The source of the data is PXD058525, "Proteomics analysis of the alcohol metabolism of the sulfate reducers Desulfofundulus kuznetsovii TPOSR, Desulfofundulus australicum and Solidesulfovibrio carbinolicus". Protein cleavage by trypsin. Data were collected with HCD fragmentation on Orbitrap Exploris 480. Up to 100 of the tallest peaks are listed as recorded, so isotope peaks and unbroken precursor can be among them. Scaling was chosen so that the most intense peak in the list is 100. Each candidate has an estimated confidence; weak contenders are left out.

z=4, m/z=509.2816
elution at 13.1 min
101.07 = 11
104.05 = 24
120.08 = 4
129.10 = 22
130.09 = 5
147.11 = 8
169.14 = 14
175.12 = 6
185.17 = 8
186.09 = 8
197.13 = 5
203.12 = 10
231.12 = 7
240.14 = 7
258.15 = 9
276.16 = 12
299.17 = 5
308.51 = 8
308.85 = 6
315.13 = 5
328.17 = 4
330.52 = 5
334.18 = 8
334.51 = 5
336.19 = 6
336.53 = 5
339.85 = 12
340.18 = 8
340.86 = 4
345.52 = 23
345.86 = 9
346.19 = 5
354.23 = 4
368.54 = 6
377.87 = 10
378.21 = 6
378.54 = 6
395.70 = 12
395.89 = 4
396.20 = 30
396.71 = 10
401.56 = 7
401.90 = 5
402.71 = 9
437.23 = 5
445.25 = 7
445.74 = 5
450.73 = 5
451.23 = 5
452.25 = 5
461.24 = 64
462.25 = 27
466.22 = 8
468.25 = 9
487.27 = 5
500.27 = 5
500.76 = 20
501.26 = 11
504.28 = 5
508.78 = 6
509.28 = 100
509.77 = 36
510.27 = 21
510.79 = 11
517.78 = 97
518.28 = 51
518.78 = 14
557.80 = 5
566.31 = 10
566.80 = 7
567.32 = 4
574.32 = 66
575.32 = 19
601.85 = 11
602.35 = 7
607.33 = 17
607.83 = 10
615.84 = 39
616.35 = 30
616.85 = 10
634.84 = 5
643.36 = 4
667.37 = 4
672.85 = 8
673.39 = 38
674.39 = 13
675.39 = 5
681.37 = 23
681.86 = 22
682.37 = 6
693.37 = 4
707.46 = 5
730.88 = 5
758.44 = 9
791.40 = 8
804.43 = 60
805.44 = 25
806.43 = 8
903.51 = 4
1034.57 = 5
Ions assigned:
y1 147.11
y2 276.16
y4 461.24
y4^2 231.12
y5 574.32
y6 673.39
y7 804.43
y7^2 402.71
y8 903.51
y8^2 452.25
b4 466.22
b6 693.37
b9 1034.57
b9^2 517.78
b9^3 345.52
b10^2 566.31
b10^3 377.87
b11^2 615.84
b12^2 681.37
b13^2 730.88
y1-H2O 129.10
y1-NH3 130.09
y2-H2O 258.15
b8-NH3^2 445.25
b10-NH3^2 557.80
b11-NH3^2 607.33
b12-NH3^2 672.85
internal PV-CO 169.14
internal GQ 186.09
internal PV 197.13
internal IGQ 299.17
internal GQE 315.13
internal PVM 328.17
Imm-Q 101.07
Imm-M 104.05
b9^3 iso1 345.86
b9^3 iso2 346.19
b9^2 iso1 518.28
b9^2 iso2 518.78
y5 iso1 575.32
b11-NH3^2 iso1 607.83
b11^2 iso1 616.35
b11^2 iso2 616.85
y6 iso1 674.39
b12^2 iso1 681.86
b12^2 iso2 682.37
y7 iso1 805.44
y7 iso2 806.43
First choice: RHGDKVVNQPVMVIGQEK
Match confidence: 99%
PTMs: none
Monoisotopic mass: 2033.0840 Da
Precursor mass error: +6.5 ppm
Share of listed intensity explained: 62%
Backbone bonds with an ion: 10 of 17
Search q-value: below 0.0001
From protein: Acetyl-coenzyme A carboxylase carboxyl transferase subunits beta/alpha (C3Y92_14705, A0A4P6HMF1)
Residues: 126-143
Order not shown by the fragments: R1-D4, K5-V6, V7-Q9, G15-Q16